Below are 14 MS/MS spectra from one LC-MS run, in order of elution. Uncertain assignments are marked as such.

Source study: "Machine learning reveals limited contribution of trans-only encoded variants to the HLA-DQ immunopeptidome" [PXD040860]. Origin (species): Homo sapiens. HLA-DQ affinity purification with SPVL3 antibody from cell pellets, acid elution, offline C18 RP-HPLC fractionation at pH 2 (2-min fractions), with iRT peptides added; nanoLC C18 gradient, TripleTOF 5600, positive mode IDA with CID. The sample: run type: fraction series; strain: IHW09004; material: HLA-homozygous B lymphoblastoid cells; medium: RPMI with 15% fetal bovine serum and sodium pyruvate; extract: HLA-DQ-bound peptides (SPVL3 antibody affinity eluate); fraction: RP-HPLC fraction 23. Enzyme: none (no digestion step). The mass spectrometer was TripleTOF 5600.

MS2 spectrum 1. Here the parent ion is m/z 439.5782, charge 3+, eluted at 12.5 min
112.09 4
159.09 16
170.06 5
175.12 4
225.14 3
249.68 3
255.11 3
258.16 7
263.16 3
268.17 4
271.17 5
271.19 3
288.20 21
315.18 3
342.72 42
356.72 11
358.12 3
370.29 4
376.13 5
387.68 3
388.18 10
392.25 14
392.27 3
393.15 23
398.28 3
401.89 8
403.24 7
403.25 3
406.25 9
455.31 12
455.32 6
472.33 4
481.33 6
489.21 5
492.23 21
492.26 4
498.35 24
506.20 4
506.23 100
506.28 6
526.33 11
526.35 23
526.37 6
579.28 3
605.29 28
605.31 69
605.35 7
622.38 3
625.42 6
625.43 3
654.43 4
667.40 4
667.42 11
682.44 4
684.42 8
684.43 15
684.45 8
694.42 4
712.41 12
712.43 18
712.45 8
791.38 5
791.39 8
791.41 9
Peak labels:
  288.20 y2 +RL
  403.24 y3 +D
  506.23 y4 +C
  605.31 y5 +V
  791.39 y6 +W
  398.28 b3 +RKL
  455.31 b4 +G
  526.35 b5 +A
  712.43 b6 +W
  356.72 b6++
  406.25 b7++ +V
  271.17 y2-NH3
  489.21 y4-NH3
  387.68 y6-NH3++
  268.17 b2-NH3
  694.42 b6-H2O
  506.28 b9-H2O++
  370.29 a3
  498.35 a5
  684.43 a6
  112.09 immonium R-NH3
  159.09 immonium W
Best candidate: RKLGAWVCDRL (prob. 98%)

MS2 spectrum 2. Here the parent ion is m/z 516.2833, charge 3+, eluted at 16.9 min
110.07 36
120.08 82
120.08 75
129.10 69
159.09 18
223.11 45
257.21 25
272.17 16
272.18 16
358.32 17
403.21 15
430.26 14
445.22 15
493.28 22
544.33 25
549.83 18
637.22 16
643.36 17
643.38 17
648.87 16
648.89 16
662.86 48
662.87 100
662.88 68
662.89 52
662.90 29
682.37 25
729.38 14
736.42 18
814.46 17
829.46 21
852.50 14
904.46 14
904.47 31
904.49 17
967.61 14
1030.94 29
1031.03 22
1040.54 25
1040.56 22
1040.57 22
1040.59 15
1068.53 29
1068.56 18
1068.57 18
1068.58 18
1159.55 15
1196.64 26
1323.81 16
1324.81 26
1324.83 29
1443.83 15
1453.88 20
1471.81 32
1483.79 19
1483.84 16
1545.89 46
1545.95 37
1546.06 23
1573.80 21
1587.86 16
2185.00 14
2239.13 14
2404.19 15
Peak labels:
  223.11 y2 +FG
  904.47 y7
  129.10 b2++ +KK
  643.38 b6
  829.46 b7 +W
  493.28 b8++ +R
  549.83 b9++ +L
  662.87 b11++ +PE
  1471.81 b12 +F
  736.42 b12++
  120.08 immonium F
Best candidate: KKSEAVWRLPEFG (prob. 99%)

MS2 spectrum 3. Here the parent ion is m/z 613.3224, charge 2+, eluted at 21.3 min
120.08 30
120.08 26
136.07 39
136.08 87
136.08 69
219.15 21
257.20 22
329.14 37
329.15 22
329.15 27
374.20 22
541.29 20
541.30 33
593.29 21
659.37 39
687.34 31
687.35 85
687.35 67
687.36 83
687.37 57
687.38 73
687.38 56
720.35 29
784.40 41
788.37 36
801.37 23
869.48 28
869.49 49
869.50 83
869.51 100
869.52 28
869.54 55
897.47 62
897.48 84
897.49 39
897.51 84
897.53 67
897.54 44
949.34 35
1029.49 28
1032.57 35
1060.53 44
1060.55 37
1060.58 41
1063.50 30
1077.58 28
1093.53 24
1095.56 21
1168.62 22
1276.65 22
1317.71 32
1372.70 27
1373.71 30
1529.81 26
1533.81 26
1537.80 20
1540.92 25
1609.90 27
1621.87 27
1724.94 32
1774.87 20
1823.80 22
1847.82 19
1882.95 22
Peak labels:
  329.15 y2 +YF
  687.36 b6
  784.40 b7 +P
  897.49 b8 +I
  1060.55 b9 +Y
  1095.56 y9-NH3
  541.30 b5-H2O
  659.37 a6
  869.50 a8
  1032.57 a9
  120.08 immonium F
  136.08 immonium Y
Best candidate: IRMGTQPIYF (prob. 85%)

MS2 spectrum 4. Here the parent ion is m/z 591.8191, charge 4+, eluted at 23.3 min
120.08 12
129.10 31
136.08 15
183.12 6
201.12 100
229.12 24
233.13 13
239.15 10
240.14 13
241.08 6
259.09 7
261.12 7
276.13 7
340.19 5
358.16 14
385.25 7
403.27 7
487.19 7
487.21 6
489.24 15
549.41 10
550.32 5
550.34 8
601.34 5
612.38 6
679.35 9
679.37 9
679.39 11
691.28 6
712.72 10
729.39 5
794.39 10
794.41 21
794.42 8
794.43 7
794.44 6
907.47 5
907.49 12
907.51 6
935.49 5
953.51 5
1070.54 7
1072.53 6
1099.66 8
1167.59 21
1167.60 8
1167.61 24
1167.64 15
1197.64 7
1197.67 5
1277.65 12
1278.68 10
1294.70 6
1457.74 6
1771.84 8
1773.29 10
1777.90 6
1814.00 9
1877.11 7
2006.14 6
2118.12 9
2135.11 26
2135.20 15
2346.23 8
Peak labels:
  403.27 y3 +QKK
  550.34 y4 +F
  679.37 y5 +E
  340.19 y5++
  794.41 y6 +D
  907.49 y7 +L
  1070.54 y8 +Y
  1167.60 y9 +P
  712.72 y17+++
  229.12 b2 +DL
  358.16 b3 +E
  487.21 b4 +E
  1197.64 b10
  1294.70 b11 +P
  1457.74 b12 +Y
  729.39 b12++
  129.10 y1-H2O
  385.25 y3-H2O
  1278.68 y10-NH3
  2118.12 y17-H2O
  953.51 b8-NH3
  1277.65 b11-NH3
  201.12 a2
  233.13 PY-CO internal
  241.08 EE-H2O internal
  259.09 EE internal
  261.12 PY internal
  489.24 PYLD internal
  120.08 immonium F
  136.08 immonium Y
Best candidate: DLEEVKQKVQPYLDEFQKK (prob. 99%)

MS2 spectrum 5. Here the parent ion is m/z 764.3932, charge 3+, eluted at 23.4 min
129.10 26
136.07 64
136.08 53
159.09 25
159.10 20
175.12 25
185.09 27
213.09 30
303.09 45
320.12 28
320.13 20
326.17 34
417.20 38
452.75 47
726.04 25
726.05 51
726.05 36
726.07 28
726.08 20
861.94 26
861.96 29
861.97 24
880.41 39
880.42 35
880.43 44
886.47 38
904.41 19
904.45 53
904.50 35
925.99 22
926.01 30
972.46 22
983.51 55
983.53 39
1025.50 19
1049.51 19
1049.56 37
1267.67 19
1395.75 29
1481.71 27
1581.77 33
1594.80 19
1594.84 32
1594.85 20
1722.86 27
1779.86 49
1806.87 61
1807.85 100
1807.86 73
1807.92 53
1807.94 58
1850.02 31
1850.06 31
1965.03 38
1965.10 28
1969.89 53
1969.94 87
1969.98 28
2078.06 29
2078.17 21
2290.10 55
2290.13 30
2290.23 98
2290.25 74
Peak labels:
  175.12 y1 +R
  904.50 y7
  452.75 y7++
  1481.71 y11
  1594.80 y12 +L
  1722.86 y13 +Q
  861.94 y13++
  925.99 y14++ +K
  983.51 y15++ +D
  726.05 y17+++ +PL
  213.09 b2 +DP
  326.17 b3 +L
  886.47 y7-H2O
  185.09 a2
  136.07 immonium Y
Best candidate: DPLDKQLYWIDSRQNMIR (prob. 90%)

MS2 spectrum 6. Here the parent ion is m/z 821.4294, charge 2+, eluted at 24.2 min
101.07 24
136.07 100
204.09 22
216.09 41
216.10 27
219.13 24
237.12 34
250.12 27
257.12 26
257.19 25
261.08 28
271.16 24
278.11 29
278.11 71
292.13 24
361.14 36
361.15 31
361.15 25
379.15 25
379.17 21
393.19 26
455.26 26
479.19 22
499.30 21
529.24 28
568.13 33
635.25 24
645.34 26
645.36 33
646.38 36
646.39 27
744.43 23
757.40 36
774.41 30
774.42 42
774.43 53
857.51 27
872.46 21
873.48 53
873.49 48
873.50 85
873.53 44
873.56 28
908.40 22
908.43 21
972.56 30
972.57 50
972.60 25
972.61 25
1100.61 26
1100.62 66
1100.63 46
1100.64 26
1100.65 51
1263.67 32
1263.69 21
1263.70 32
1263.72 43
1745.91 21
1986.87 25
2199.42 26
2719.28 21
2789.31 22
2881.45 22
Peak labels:
  499.30 y4
  646.38 y5 +F
  774.42 y6 +Q
  873.49 y7 +V
  972.56 y8 +V
  1100.62 y9 +Q
  1263.69 y10 +Y
  278.11 b2 +YN
  379.17 b3 +T
  757.40 y6-NH3
  261.08 b2-NH3
  361.15 b3-H2O
  250.12 a2
  455.26 QVVQ internal
  101.07 immonium Q
  136.07 immonium Y
Best candidate: YNTYQVVQFNRLP (prob. 99%)

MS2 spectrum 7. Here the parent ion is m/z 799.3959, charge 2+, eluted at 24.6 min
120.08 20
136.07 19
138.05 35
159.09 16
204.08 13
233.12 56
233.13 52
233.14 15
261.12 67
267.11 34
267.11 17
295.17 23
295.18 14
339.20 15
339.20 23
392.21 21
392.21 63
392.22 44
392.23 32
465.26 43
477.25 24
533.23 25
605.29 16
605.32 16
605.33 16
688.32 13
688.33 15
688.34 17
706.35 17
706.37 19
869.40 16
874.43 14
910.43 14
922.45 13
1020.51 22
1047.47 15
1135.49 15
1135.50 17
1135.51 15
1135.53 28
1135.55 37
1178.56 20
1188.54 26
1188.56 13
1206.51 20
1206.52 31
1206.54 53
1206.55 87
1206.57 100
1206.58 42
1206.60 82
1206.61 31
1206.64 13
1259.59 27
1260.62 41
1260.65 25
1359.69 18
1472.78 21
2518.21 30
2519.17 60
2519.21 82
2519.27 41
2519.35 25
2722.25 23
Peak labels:
  295.17 y2 +YI
  392.21 y3 +P
  267.11 b2 +HE
  477.25 b4 +PL
  605.32 b5 +Q
  706.35 b6 +T
  1020.51 b8 +WQ
  1135.51 b9 +D
  1206.55 b10 +A
  688.33 y6-H2O
  688.34 b6-H2O
  874.43 b7-H2O
  1188.54 b10-H2O
  1178.56 a10
  339.20 PLQ internal
  136.07 immonium Y
  159.09 immonium W
Best candidate: HEPLQTWQDAPYI (prob. 99%)

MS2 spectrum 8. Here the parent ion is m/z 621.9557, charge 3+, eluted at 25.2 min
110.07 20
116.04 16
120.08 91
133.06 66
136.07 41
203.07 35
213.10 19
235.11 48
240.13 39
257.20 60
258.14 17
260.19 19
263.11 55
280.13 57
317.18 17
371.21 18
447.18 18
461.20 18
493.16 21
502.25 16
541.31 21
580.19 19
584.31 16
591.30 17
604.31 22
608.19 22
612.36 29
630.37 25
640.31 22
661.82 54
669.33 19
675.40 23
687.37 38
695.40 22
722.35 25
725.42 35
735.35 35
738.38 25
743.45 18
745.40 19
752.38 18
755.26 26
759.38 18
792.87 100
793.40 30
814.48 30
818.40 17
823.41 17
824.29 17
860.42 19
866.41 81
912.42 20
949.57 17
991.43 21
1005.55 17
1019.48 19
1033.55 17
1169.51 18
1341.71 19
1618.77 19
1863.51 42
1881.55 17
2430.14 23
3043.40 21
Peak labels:
  133.06 y1 +N
  280.13 y2 +F
  630.37 b5
  743.45 b6 +L
  814.48 b7 +A
  604.31 b10++ +YDD
  661.82 b11++ +D
  735.35 b12++ +F
  792.87 b13++ +D
  866.41 b14++ +F
  116.04 y1-NH3
  263.11 y2-NH3
  755.26 y6-NH3
  612.36 b5-H2O
  235.11 AY internal
  493.16 DDDF internal
  120.08 immonium F
  136.07 immonium Y
Best candidate: KEMKLLAYDDDFDFN (prob. 99%)

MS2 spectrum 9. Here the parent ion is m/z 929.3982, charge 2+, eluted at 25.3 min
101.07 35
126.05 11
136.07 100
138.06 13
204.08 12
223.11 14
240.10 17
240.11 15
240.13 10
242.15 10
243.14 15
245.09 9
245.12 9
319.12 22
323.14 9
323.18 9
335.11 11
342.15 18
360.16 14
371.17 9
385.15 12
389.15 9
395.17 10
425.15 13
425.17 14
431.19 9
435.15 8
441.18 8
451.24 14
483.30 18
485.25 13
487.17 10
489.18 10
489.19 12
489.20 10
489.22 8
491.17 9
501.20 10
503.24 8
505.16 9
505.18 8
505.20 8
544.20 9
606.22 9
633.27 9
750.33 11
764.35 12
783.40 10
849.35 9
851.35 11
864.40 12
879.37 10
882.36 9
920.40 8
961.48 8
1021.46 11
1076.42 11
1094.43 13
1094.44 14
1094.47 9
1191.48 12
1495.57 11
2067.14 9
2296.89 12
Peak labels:
  764.35 y6
  879.37 y7 +D
  360.16 b3 +DPF
  489.20 b4 +E
  851.35 b7 +KCM
  1094.43 b9 +QD
  1191.48 b10 +P
  243.14 y2-NH3
  342.15 b3-H2O
  1076.42 b9-H2O
  920.40 precursor-H2O++
  491.17 DPDY internal
  505.20 PDYE internal
  136.07 immonium Y
Best candidate: DPFEKCMQDPDYEQL (prob. 90%)

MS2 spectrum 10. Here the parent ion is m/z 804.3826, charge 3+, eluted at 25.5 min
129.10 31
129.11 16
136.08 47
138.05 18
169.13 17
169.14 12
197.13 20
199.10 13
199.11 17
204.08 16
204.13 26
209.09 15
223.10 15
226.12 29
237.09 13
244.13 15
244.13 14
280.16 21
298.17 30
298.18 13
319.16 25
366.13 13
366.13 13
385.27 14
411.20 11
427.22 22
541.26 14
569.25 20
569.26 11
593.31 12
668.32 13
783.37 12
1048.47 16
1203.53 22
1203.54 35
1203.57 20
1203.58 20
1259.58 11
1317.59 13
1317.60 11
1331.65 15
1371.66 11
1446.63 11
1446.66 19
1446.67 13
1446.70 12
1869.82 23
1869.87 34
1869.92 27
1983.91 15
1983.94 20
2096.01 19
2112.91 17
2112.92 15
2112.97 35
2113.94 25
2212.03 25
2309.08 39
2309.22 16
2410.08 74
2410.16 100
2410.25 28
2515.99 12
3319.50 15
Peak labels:
  204.13 y2 +KG
  319.16 y3 +D
  569.25 y5 +SY
  668.32 y6 +V
  783.37 y7 +D
  2113.94 y18
  199.10 b2 +TP
  298.17 b3 +V
  427.22 b4 +E
  541.26 b5 +N
  2096.01 y18-H2O
  1048.47 y18-H2O++
  280.16 b3-H2O
  366.13 SYD internal
  411.20 NPAQ internal
  129.11 immonium R
  136.08 immonium Y
Best candidate: TPVENPAQIREMFDDVSYDKG (prob. 90%)

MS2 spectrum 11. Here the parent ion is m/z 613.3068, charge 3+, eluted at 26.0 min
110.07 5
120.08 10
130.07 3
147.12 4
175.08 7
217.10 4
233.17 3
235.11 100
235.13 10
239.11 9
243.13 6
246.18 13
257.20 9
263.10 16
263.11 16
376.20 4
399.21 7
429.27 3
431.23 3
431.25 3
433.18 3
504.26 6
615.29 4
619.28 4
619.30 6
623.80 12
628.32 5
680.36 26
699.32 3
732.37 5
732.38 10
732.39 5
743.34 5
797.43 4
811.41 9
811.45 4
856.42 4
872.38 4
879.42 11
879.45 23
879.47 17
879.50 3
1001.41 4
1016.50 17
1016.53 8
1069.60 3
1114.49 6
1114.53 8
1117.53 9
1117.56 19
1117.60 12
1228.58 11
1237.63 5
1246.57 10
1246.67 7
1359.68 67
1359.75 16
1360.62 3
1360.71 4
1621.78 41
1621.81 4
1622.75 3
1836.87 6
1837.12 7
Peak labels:
  147.12 y1 +K
  246.18 y2 +V
  504.26 y4 +EE
  619.28 y5 +D
  732.38 y6 +L
  879.45 y7 +F
  1016.50 y8 +H
  1117.56 y9 +T
  1246.57 y10 +E
  623.80 y10++
  1359.68 y11 +L
  680.36 y11++
  1621.78 y13 +DF
  811.41 y13++
  217.10 b2 +LC
  431.23 y7-H2O++
  1228.58 y10-H2O
  615.29 y10-NH3++
  235.11 DF-CO internal
  239.11 TH internal
  243.13 LE internal
  263.10 DF internal
  110.07 immonium H
  120.08 immonium F
Best candidate: LCDFLETHFLDEEVK (prob. 90%)

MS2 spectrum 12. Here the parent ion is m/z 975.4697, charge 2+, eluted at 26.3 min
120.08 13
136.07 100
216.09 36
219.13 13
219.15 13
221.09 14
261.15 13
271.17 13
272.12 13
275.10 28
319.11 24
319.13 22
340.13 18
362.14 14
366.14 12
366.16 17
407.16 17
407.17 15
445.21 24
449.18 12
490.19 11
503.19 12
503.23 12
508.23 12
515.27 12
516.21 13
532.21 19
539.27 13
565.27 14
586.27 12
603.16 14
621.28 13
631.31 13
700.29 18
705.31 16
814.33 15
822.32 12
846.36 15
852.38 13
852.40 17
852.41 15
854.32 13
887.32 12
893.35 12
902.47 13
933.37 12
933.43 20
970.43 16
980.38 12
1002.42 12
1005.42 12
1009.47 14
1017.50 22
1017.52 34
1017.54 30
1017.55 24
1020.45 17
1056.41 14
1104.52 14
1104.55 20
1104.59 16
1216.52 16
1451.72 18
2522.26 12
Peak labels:
  362.14 y3 +DLD
  586.27 y5 +SH
  846.36 y7 +PY
  933.37 y8 +S
  902.47 b7
  1017.52 b8 +D
  1104.55 b9 +S
  1451.72 b12 +PYS
  852.40 b14++ +HD
  1216.52 y10-H2O
  340.13 SHD internal
  503.19 YSHD internal
  120.08 immonium F
  136.07 immonium Y
Best candidate: AIFLRDWDSPYSHDLD (prob. 90%)

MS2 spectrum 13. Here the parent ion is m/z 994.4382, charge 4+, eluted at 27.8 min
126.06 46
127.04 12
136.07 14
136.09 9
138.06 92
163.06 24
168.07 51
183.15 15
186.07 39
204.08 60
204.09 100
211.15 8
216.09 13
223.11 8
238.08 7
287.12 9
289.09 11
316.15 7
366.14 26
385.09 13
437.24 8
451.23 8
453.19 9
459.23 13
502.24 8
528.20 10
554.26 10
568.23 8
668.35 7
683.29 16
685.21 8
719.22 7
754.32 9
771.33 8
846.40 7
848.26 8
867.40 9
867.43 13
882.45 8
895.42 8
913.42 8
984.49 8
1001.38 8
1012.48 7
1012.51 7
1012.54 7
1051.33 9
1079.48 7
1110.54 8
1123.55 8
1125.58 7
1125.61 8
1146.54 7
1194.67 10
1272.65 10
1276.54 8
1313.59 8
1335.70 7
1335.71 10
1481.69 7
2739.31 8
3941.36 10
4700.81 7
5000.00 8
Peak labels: -
Best candidate: not identified

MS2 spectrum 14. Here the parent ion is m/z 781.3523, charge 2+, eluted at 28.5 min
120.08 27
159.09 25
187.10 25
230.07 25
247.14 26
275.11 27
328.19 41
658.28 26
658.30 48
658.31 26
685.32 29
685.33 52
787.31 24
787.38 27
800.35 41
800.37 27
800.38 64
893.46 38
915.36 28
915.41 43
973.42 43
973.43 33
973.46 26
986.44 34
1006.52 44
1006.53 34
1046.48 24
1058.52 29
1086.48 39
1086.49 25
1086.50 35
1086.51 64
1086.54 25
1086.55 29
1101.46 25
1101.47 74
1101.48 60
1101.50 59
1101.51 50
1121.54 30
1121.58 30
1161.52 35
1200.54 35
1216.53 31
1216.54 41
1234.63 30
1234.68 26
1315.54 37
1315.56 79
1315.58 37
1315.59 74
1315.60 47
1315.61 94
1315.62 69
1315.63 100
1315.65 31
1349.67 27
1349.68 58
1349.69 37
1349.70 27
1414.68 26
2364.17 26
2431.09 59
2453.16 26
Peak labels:
  247.14 y2 +VE
  1046.48 y8
  1161.52 y9 +D
  973.42 b7
  1086.50 b8 +I
  1200.54 b9 +N
  1315.58 b10 +D
  658.30 b10++
  1414.68 b11 +V
  187.10 a2
  1058.52 a8
  159.09 immonium W
Best candidate: VDWDDRWINDVE (prob. 99%)